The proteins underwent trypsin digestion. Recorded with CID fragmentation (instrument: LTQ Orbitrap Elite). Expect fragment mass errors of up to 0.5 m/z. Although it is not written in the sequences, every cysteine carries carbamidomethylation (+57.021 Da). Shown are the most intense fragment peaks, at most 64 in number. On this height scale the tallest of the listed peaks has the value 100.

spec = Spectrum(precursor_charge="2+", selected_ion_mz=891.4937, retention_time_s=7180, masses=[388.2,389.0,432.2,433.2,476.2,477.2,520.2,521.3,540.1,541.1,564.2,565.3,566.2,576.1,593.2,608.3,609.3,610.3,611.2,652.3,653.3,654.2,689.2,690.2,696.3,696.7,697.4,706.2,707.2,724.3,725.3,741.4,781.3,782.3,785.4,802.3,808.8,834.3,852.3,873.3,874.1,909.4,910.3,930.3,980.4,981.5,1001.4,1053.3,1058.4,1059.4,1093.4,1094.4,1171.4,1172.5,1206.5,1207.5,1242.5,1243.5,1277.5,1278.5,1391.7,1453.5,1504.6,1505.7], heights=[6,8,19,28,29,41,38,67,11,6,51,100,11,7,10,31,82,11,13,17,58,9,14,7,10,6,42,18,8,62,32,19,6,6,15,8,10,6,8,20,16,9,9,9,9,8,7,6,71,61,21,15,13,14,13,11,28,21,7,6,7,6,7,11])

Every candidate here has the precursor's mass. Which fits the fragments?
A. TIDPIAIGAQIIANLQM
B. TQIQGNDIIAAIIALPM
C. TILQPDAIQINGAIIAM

A, sequence TIDPIAIGAQIIANLQM. Count of matched b and y ions: 19 for A, 0 for B and 7 for C.

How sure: 99%
Peak identities: 576.1 [y5+]; 689.2 [y6+]; 802.3 [y7+]; 930.3 [y8+]; 1001.4 [y9+]; 1058.4 [y10+]; 1171.4 [y11+]; 1242.5 [y12+]; 540.1 [b5+]; 611.2 [b6+]; 724.3 [b7+]; 781.3 [b8+]; 852.3 [b9+]; 980.4 [b10+]; 1093.4 [b11+]; 1206.5 [b12+]; 1277.5 [b13+]; 1391.7 [b14+]; 1504.6 [b15+]; 785.4 [y7-NH3+]; 593.2 [b6-H2O+]; 706.2 [b7-H2O+]; 834.3 [b9-H2O+]; 696.3 [a7+]; 690.2 [y6+ 13C]; 707.2 [b7-H2O+ 13C]; 725.3 [b7+ 13C]; 1094.4 [b11+ 13C]; 1207.5 [b12+ 13C]; 1243.5 [y12+ 13C]; 1278.5 [b13+ 13C]